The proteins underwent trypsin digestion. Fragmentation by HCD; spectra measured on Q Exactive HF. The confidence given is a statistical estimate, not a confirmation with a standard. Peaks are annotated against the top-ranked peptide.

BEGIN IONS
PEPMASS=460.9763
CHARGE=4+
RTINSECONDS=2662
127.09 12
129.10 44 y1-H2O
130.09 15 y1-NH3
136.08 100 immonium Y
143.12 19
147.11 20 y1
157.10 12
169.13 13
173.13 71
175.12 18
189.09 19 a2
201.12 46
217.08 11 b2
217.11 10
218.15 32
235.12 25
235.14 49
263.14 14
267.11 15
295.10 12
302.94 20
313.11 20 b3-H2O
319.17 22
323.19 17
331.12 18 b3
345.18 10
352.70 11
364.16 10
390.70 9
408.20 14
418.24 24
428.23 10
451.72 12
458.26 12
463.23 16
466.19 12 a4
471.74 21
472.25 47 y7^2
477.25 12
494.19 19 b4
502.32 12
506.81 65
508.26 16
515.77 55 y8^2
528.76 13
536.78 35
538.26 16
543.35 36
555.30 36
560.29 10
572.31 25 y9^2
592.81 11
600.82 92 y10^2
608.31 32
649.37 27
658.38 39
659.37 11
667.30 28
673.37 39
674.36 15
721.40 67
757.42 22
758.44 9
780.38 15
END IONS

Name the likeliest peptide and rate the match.
ESNYFGLSPEERREK - firm, 99%